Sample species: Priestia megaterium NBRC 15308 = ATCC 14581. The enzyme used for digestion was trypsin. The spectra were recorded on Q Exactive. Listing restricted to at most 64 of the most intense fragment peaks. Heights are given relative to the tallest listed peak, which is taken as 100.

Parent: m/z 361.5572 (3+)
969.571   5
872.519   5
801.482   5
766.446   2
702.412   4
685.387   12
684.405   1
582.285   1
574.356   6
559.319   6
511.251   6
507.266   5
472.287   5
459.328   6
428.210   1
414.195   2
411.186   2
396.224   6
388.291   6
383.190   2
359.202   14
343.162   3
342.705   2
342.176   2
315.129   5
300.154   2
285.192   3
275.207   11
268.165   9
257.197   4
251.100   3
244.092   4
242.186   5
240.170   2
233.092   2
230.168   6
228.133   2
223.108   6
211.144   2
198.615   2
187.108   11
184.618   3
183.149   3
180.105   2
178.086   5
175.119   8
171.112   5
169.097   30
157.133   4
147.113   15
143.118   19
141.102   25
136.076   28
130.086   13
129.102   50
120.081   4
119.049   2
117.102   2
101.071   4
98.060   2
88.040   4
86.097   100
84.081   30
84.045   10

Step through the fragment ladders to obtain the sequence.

The precursor sits at m/z 361.5572 with charge 3+, so the neutral mass is 1081.650 Da.

y-ion series, C-terminus onward, starting at 19.018 (water plus a proton):
y1 147.113: +128.095 = K
y2 275.207: +128.094 = K
y3 388.291: +113.084 = L/I
y4 459.328: +71.037 = A
y5 574.356: +115.028 = D
y6 702.412: +128.056 = Q
y7 801.482: +99.070 = V
y8 872.519: +71.037 = A
y9 969.571: +97.052 = P
Remainder from the last y ion to MH+: 113.09 = L/I

Matched to IPAVQDAIKK, 1081.650 Da calc. The masses do not tell L from I, so that choice is not read from the ladders.

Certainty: secure
Peak labels:
* 86.097 = immonium L/I
* 129.102 = y1-18
* 84.081 = immonium K-17
* 147.113 = y1
* 130.086 = y1-17
* 685.387 = y6-17
* 275.207 = y2
* 84.045 = immonium Q-17
* 268.165 = int. PAV
* 574.356 = y5
* 388.291 = y3
* 459.328 = y4
* 511.251 = int. PAVQD
* 230.168 = y4^2
* 396.224 = int. PAVQ
* 969.571 = y9
* 315.129 = int. QDA
* 872.519 = y8
* 801.482 = y7
* 88.040 = immonium D
* 257.197 = y2-18
* 702.412 = y6
* 101.071 = immonium Q
* 183.149 = a2
* 343.162 = int. VQD
* 414.195 = int. AVQD
* 211.144 = b2
* 342.705 = y6-18^2
* 300.154 = int. DAI
* 582.285 = int. PAVQDA
* 684.405 = y6-18
* 428.210 = int. QDAI